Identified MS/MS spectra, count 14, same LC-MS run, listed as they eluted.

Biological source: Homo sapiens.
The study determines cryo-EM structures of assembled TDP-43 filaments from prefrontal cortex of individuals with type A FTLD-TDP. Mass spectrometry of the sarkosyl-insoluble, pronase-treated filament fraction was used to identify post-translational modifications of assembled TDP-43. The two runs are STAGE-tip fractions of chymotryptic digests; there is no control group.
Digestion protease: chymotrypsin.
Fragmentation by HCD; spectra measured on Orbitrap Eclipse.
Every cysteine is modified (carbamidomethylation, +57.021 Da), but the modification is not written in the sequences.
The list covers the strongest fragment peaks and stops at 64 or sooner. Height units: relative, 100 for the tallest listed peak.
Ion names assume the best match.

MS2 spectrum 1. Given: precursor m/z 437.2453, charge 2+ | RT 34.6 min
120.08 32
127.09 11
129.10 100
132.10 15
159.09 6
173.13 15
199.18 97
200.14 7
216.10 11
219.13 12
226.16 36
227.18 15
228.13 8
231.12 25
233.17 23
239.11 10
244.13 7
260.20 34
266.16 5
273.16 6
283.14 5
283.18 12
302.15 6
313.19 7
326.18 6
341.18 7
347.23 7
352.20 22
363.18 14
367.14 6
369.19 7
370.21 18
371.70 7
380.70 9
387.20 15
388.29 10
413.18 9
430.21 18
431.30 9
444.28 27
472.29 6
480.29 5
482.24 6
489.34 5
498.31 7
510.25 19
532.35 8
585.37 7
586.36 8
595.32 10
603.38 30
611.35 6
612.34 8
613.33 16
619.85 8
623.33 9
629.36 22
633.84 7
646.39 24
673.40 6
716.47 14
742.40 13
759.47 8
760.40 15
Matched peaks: {"132.10": "y1", "159.09": "imm(W)", "219.13": "y2", "347.23": "y3", "363.18": "b6-NH3++", "371.70": "b6++", "413.18": "b3-NH3", "430.21": "b3", "444.28": "y4", "742.40": "b6"}
Proposed peptide: KWDPKSL
Confidence: very likely, 90%
Chemical formula: C41H64N10O11; Intensity explained: 13%; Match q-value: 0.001; Observed mass: 872.476 Da; Order taken from the database: K1-D3

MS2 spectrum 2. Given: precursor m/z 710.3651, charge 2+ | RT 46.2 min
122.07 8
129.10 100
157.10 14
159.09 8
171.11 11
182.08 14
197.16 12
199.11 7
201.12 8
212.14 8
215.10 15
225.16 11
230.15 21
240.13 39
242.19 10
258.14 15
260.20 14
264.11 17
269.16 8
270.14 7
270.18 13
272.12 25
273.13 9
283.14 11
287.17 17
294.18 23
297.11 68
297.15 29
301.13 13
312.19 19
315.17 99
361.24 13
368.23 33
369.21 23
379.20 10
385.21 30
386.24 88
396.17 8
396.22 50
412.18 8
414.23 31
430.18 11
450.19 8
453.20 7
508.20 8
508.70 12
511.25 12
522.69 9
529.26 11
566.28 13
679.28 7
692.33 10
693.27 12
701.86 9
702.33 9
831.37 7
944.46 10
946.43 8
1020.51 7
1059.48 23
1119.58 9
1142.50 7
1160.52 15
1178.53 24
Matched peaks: {"225.16": "b2-NH3", "242.19": "b2", "260.20": "y2", "312.19": "b3-NH3", "361.24": "y3", "702.33": "b6", "831.37": "b7", "944.46": "b8", "1059.48": "b9", "1160.52": "b10", "1178.53": "y10"}
Proposed peptide: KISEEDELDTKL
Confidence: very likely, 90%
Chemical formula: C60H102N14O25; Intensity explained: 13%; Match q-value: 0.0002; Observed mass: 1418.716 Da; Order taken from the database: K1-I2, S3-D6, K11-L12

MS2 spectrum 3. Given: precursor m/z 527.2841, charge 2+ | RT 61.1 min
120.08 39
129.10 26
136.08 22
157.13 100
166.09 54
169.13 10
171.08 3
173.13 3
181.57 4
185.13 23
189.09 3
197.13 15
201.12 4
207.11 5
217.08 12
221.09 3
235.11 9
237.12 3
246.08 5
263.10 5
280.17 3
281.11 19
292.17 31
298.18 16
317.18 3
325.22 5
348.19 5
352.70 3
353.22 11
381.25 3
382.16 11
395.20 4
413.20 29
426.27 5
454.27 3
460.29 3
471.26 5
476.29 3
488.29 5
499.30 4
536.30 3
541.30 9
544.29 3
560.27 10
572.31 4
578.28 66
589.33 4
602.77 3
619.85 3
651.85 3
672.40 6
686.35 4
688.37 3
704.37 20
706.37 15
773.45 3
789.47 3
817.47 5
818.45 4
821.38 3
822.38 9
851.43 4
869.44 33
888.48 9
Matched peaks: {"120.08": "imm(F)", "136.08": "imm(Y)", "157.13": "a2", "166.09": "y1", "169.13": "int(PV-CO)", "173.13": "int(VT-CO)", "185.13": "b2", "189.09": "int(TD-CO)", "197.13": "int(PV)", "201.12": "int(VT)", "217.08": "int(TD)", "263.10": "y2-H2O", "280.17": "int(PVT-H2O)", "281.11": "y2", "292.17": "int(YK)", "298.18": "int(PVT)", "325.22": "int(KPV)", "348.19": "b3", "382.16": "y3", "413.20": "int(PVTD)", "426.27": "int(KPVT)", "476.29": "b4", "488.29": "int(YKPV)", "560.27": "y5-H2O", "578.28": "y5", "672.40": "b6", "688.37": "y6-H2O", "706.37": "y6", "851.43": "y7-H2O", "869.44": "y7", "888.48": "b8"}
Proposed peptide: AIYKPVTDF
Confidence: near certain, 99%
Chemical formula: C51H76N10O14; Intensity explained: 76%; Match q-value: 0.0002; Observed mass: 1052.554 Da; Order taken from the database: A1-I2, P5-V6

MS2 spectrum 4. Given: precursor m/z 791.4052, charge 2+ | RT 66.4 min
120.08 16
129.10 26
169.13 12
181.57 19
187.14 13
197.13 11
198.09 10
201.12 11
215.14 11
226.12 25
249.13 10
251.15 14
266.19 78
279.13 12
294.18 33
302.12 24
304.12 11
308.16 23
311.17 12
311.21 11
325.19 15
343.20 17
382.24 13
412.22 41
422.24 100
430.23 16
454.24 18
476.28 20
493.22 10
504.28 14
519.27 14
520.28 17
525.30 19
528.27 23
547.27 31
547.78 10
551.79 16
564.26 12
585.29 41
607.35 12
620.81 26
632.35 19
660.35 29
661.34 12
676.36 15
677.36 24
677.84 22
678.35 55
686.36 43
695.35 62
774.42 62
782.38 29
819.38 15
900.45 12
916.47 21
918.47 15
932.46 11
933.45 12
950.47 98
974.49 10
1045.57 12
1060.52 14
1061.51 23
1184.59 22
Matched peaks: {"294.18": "int(VPP)", "308.16": "b3", "325.19": "int(PVQ)", "422.24": "int(PPVQ)", "454.24": "y4", "493.22": "int(PGSHN)", "504.28": "b5", "564.26": "int(PGSHNA)", "632.35": "b6", "677.36": "y14-H2O++", "677.84": "y14-NH3++", "686.36": "y14++", "695.35": "y7", "782.38": "y8", "932.46": "y10-H2O", "933.45": "y10-NH3", "950.47": "y10", "1060.52": "y11-H2O", "1061.51": "y11-NH3"}
Proposed peptide: [-17.0265]-QVPPVQPASPGSHNAL
Confidence: very likely, 90%
Chemical formula: C70H108N20O22; Intensity explained: 39%; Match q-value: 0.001; Observed mass: 1580.796 Da; Order taken from the database: Q1-V2, P4-V5, P7-A8, P10-S12, H13-L16

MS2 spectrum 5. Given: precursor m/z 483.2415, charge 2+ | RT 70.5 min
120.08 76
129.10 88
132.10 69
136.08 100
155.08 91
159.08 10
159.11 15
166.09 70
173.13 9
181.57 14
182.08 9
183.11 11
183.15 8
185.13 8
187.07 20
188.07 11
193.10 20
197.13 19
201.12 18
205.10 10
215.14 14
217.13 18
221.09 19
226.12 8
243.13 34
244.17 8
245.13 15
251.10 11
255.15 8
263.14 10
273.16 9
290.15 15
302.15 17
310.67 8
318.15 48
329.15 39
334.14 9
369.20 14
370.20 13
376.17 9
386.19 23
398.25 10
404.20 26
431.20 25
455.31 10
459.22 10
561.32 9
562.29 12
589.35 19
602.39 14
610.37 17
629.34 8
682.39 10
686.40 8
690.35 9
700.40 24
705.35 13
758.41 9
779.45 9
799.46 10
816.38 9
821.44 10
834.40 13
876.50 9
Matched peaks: {"120.08": "imm(F)", "132.10": "y1", "243.13": "y2-H2O", "255.15": "b3-H2O", "273.16": "b3", "302.15": "int(PFG)", "334.14": "int(FGE)", "376.17": "int(MPF)", "386.19": "b4-H2O", "404.20": "b4", "431.20": "int(PFGE)", "562.29": "y5", "705.35": "b7", "816.38": "b8-H2O", "821.44": "y7", "834.40": "b8"}
Proposed peptide: GSKMPFGEL
Confidence: near certain, 99%
Chemical formula: C43H68N10O13S; Intensity explained: 27%; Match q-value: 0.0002; Observed mass: 964.468 Da; Order taken from the database: G1-S2, P5-G7

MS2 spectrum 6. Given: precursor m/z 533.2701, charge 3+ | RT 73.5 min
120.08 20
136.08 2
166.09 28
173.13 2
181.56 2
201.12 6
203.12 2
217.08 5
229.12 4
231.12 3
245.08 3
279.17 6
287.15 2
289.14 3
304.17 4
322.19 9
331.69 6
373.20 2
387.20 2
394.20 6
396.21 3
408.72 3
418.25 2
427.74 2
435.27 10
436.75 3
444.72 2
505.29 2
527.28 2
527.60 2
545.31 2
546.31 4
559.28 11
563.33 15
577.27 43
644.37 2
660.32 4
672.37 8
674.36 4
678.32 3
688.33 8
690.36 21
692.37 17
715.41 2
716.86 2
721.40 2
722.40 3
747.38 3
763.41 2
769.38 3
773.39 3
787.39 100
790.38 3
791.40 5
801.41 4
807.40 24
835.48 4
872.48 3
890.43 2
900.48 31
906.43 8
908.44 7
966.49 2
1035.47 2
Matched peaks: {"120.08": "imm(F)", "166.09": "y1", "201.12": "int(DL-CO)", "217.08": "int(TD)", "229.12": "int(DL)", "245.08": "int(DE)", "287.15": "b2-NH3", "289.14": "b5++", "322.19": "y2", "387.20": "b7-H2O++", "396.21": "b7++", "418.25": "y3-NH3", "435.27": "y3", "444.72": "b8-H2O++", "546.31": "y4-NH3", "563.33": "y4", "577.27": "b5", "674.36": "y5-H2O", "690.36": "b6", "692.37": "y5", "716.86": "b12++", "763.41": "a7", "773.39": "b7-H2O", "790.38": "y6-NH3", "791.40": "b7", "807.40": "y6", "890.43": "y7-H2O", "906.43": "b8", "908.44": "y7", "1035.47": "b9"}
Proposed peptide: FRGTDLTDEQIRF
Confidence: near certain, 99%
Chemical formula: C70H108N20O23; Intensity explained: 52%; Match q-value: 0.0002; Observed mass: 1596.788 Da; Order taken from the database: F1-D5

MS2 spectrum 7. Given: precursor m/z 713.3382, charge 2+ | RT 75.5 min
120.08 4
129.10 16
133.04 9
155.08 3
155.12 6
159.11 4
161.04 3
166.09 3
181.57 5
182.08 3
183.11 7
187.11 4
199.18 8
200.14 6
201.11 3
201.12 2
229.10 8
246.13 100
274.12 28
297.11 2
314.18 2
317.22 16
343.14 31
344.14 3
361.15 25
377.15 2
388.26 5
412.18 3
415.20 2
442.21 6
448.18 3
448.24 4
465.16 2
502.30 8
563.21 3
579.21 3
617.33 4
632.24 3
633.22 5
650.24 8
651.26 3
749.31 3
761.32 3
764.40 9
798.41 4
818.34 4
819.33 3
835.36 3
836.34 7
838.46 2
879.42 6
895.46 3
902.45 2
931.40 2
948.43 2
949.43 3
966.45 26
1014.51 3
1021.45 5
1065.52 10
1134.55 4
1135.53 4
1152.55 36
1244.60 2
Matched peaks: {"120.08": "imm(F)", "133.04": "a1", "159.11": "int(SV-CO)", "183.11": "int(LS-H2O)", "187.11": "int(SV)", "200.14": "int(AK)", "201.12": "int(LS)", "246.13": "a2", "274.12": "b2", "314.18": "int(NAK)", "317.22": "y3", "343.14": "b3-H2O", "361.15": "b3", "377.15": "int(FDN)", "388.26": "y4", "442.21": "b4-H2O", "448.18": "int(FDNA)", "465.16": "int(SDFD)", "502.30": "y5", "617.33": "y6", "764.40": "y7", "879.42": "y8", "948.43": "y9-H2O", "949.43": "y9-NH3", "966.45": "y9", "1065.52": "y10", "1134.55": "y11-H2O", "1135.53": "y11-NH3", "1152.55": "y11"}
Proposed peptide: CLSVSDFDNAKGL
Confidence: near certain, 99%
Chemical formula: C60H96N16O22S; Intensity explained: 72%; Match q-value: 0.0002; Observed mass: 1424.662 Da; Order taken from the database: C1-L2, K11-L13

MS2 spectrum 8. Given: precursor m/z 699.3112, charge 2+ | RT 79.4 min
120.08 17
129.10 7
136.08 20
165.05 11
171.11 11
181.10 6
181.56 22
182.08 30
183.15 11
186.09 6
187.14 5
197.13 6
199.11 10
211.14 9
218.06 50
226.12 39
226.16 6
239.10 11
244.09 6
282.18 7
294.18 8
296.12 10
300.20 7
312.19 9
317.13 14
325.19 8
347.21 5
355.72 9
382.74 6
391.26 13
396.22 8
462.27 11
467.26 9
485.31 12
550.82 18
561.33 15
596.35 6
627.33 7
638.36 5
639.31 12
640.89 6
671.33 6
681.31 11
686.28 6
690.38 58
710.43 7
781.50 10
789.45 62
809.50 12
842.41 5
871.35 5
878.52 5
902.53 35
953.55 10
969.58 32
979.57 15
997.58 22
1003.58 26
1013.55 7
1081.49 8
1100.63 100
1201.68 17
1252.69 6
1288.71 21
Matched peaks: {"120.08": "imm(F)", "136.08": "imm(Y)", "182.08": "y1", "218.06": "b2", "239.10": "y2", "296.12": "y3", "317.13": "b3", "686.28": "y7", "871.35": "y9", "1081.49": "y11"}
Proposed peptide: GCVPIANAGDFGGY
Confidence: near certain, 99%
Chemical formula: C61H88N16O20S; Intensity explained: 18%; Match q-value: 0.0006; Observed mass: 1396.608 Da; Order taken from the database: G1-C2, P4-I5, A6-N7, A8-F11
Further peaks fit a co-eluting peptide: TRKVPQVSTPTLVEVSRSL (3+, m/z 699.74): y4 462.27, y5 561.33, y6 690.38, b6 710.43, y7 789.45, b7 809.50, y8 902.53, b9 997.58, y9 1003.58, y10 1100.63, y11 1201.68, y12 1288.71

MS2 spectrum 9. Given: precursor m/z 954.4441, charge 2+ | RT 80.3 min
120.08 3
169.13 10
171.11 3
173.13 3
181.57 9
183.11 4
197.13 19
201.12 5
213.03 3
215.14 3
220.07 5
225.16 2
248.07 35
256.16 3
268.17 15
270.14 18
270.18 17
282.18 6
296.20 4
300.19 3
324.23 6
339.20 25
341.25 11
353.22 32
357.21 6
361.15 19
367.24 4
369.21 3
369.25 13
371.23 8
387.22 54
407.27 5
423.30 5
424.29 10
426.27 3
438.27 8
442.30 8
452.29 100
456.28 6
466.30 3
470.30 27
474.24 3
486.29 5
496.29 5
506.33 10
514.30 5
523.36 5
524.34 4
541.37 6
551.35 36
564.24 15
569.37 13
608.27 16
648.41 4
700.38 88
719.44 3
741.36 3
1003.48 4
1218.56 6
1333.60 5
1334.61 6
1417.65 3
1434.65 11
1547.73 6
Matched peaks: {"220.07": "a2", "248.07": "b2", "361.15": "b3", "474.24": "b4", "496.29": "int(PRIE)", "700.38": "y5", "1003.48": "y8", "1218.56": "y10", "1333.60": "y11", "1434.65": "y12", "1547.73": "y13"}
Proposed peptide: SCIITDSQTSDPRIEW
Confidence: very likely, 90%
Chemical formula: C80H126N22O30S; Intensity explained: 24%; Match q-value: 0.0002; Observed mass: 1906.874 Da; Order taken from the database: S1-C2, S7-Q8, T9-D11, P12-W16

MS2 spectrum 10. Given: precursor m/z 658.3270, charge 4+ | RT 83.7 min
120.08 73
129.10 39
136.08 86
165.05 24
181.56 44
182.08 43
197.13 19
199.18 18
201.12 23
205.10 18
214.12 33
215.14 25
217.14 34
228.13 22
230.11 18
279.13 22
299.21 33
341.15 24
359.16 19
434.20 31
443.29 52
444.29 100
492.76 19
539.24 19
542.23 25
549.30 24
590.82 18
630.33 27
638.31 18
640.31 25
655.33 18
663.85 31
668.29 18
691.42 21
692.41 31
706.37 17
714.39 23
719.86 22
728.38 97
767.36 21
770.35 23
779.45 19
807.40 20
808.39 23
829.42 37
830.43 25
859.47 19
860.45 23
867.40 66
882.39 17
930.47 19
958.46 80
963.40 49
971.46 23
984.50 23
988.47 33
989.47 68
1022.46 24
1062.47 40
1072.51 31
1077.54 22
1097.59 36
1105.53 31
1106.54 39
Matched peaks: {"129.10": "b2++", "136.08": "imm(Y)", "182.08": "y1", "341.15": "int(TQE-H2O)", "359.16": "int(TQE)", "492.76": "b9++", "549.30": "b10++", "590.82": "b11-H2O++", "663.85": "b12++", "719.86": "b13-NH3++", "728.38": "b13++", "767.36": "y13++", "963.40": "y8", "984.50": "b9", "1062.47": "y9", "1097.59": "b10"}
Proposed peptide: KKQLGDNEAITQEIVGCAHLENY
Confidence: very likely, 90%
Chemical formula: C112H180N32O39S; Intensity explained: 29%; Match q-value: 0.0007; Observed mass: 2629.279 Da; Order taken from the database: Q3-A9, T11-Q12, G16-N22

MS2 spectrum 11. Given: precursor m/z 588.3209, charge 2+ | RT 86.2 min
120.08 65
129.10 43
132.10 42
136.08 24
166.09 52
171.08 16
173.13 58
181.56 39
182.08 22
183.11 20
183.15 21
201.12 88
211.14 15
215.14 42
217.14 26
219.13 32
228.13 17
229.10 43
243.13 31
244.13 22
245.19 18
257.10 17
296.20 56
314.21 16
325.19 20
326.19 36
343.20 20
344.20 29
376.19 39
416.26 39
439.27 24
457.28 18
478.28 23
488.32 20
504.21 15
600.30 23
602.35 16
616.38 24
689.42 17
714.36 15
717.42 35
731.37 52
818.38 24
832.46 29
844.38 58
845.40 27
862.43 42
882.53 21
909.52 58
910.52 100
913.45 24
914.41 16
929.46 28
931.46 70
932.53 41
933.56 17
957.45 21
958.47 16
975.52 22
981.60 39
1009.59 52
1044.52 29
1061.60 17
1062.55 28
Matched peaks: {"132.10": "y1", "173.13": "a2", "183.11": "b2-H2O", "201.12": "b2", "245.19": "y2", "296.20": "b3-H2O", "314.21": "b3", "504.21": "int(MEDK)", "602.35": "y5", "714.36": "y6-NH3", "862.43": "y7", "913.45": "b8-H2O", "931.46": "b8", "975.52": "y8", "1062.55": "y9"}
Proposed peptide: LSLMEDKNLL
Confidence: near certain, 99%
Chemical formula: C51H90N12O17S; Intensity explained: 26%; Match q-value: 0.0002; Observed mass: 1174.627 Da; Order taken from the database: M4-E5, D6-N8

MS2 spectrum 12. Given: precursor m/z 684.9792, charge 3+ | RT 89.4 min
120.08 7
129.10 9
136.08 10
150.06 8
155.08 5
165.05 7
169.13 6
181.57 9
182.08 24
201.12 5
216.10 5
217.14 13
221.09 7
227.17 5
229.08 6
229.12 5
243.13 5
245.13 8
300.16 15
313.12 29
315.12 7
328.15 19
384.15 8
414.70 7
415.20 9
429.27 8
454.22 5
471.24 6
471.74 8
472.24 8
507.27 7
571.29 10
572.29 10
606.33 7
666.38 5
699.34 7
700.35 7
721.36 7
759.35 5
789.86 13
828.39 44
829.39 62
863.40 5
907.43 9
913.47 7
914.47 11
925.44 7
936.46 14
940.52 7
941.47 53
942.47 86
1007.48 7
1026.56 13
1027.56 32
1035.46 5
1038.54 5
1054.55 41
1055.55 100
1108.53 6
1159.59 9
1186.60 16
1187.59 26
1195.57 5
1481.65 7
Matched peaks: {"120.08": "imm(F)", "229.08": "b2", "300.16": "a3", "328.15": "b3", "507.27": "y4", "606.33": "y5", "721.36": "y6", "789.86": "y15++", "863.40": "y16++", "936.46": "y8", "1007.48": "y9", "1108.53": "y10", "1195.57": "y11", "1481.65": "y14"}
Proposed peptide: [+42.0106]-ADVFPGNDSTASQDVANRF
Confidence: very likely, 90%
Chemical formula: C87H129N25O33; Intensity explained: 14%; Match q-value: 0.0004; Observed mass: 2051.916 Da; Order taken from the database: A1-D2, G6-D8, S12-Q13, A16-F19

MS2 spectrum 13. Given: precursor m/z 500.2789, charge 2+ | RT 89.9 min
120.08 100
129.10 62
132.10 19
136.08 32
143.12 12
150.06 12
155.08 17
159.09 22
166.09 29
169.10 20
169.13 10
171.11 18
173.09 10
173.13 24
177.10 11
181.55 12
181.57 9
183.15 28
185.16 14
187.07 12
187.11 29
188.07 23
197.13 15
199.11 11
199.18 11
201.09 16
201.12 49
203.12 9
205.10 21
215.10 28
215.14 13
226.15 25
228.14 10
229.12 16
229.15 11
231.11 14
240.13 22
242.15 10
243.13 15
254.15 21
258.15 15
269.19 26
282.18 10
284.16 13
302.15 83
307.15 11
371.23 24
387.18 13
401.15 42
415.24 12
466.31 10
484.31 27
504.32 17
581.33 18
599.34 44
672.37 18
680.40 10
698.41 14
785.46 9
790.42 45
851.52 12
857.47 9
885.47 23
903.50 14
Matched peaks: {"159.09": "imm(W)", "187.11": "a2", "205.10": "y1", "215.10": "b2", "284.16": "b5-H2O++", "302.15": "y2", "415.24": "y3", "672.37": "y5", "680.40": "b6-H2O", "698.41": "b6", "785.46": "y6"}
Proposed peptide: VDIEKLPW
Confidence: near certain, 99%
Chemical formula: C48H74N10O13; Intensity explained: 19%; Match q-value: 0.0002; Observed mass: 998.543 Da; Order taken from the database: V1-D2, E4-K5

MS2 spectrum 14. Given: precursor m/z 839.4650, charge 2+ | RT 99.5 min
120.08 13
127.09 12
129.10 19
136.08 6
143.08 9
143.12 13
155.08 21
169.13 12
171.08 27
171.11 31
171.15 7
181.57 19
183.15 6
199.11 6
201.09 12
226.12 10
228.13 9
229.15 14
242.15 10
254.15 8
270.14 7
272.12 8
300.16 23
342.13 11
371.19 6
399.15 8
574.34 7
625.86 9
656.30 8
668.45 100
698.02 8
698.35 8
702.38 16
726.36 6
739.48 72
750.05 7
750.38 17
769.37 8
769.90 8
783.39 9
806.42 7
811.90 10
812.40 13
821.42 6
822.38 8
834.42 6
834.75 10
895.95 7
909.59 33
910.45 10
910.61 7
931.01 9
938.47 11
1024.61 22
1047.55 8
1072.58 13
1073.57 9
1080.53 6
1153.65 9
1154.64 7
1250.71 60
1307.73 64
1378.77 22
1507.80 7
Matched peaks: {"127.09": "int(GP-CO)", "143.12": "a2", "155.08": "int(GP)", "171.11": "b2", "201.09": "int(AE)", "226.12": "int(AGP)", "242.15": "int(AVA)", "272.12": "int(AEA)", "300.16": "b3", "342.13": "int(PED)", "371.19": "b4", "399.15": "int(GPED)", "625.86": "y12++", "668.45": "y6", "739.48": "y7", "909.59": "y9", "1024.61": "y10", "1153.65": "y11", "1250.71": "y12", "1307.73": "y13", "1378.77": "y14", "1507.80": "y15"}
Proposed peptide: VAEAGPEDAVAPGLRLL
Confidence: near certain, 99%
Chemical formula: C74H124N20O24; Intensity explained: 58%; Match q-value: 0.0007; Observed mass: 1676.915 Da; Order taken from the database: V1-A2, A9-V10, P12-L17